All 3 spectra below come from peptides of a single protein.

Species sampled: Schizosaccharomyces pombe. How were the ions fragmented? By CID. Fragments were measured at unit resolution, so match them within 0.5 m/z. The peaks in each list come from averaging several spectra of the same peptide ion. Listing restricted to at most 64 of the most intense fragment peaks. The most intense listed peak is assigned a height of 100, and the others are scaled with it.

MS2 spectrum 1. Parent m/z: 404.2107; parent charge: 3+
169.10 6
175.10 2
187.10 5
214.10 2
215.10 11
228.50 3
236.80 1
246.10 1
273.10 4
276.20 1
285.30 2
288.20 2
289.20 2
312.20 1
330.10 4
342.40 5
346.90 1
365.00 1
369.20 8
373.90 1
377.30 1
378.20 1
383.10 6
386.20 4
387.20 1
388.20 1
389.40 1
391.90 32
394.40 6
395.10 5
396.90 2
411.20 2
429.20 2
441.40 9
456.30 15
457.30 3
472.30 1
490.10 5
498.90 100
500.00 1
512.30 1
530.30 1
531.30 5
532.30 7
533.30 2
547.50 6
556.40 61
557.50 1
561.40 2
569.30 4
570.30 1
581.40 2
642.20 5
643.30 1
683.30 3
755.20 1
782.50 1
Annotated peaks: y3 369.20 | y4 456.30 | y5 569.30 | y6 683.30 | y6^2+ 342.40 | y7^2+ 391.90 | y9^2+ 498.90 | y10^2+ 556.40 | b2 215.10 | b3 330.10 | b4 429.20 | b6 642.20 | b4-18 411.20 | a2 187.10 | y8^2+ or b9-18^2+ 441.40 | y4 isotope 457.30 | y5 isotope 570.30 | b6 isotope 643.30
Leading candidate: VDDVVNISGHR - 99%

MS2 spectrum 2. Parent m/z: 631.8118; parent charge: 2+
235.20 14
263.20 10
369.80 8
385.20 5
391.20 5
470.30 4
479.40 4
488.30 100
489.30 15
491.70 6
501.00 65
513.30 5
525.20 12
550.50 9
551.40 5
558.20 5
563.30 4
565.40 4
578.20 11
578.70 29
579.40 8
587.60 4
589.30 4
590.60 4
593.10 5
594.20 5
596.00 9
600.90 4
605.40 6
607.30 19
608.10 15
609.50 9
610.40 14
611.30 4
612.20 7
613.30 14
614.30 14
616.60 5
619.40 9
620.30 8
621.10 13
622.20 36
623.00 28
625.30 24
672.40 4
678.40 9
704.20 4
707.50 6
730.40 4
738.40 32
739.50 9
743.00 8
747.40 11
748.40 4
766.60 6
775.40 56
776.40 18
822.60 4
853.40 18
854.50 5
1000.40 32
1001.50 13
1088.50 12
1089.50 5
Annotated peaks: y3 391.20 | y4 488.30 | y5 625.30 | y6 738.40 | y6^2+ 369.80 | y7 853.40 | y8 1000.40 | y8^2+ 501.00 | y9^2+ 550.50 | b2 263.20 | b4 525.20 | b6 775.40 | b9 1088.50 | y4-18 470.30 | y5-18 607.30 | a2 235.20 | a6 747.40 | y4 isotope 489.30 | y6 isotope 739.50 | b6 isotope 776.40 | y8 isotope 1001.50 | b9 isotope 1089.50
Leading candidate: YVFDLHPTDR - 99%

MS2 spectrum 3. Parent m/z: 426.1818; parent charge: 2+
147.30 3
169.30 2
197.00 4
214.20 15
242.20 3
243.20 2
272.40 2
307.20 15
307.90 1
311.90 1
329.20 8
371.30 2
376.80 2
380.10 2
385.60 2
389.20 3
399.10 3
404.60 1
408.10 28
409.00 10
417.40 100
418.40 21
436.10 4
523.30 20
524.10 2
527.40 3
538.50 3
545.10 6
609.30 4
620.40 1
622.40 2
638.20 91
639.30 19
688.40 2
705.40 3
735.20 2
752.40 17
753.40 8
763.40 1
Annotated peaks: y1 147.30 | y2 307.20 | y3 436.10 | y4 523.30 | y5 638.20 | y6 752.40 | y6^2+ 376.80 | b2 214.20 | b3 329.20 | b5 545.10 | b6 705.40 | y6-17 735.20 | b2-17 197.00 | b4-17 399.10 | b5-18 527.40 | b6-17 688.40 | precursor-18^2+ 417.40 | y5 isotope 639.30 | y6 isotope 753.40
Leading candidate: VNDSEC[Carbamidomethyl]K - 99%

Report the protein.
Probable acetyl-coenzyme A synthetase (SPCC191.02c, P78773).

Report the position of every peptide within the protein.
VNDSECK (185-191), YVFDLHPTDR (300-309), VDDVVNISGHR (526-536).

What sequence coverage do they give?
28 of 662 residues (4%).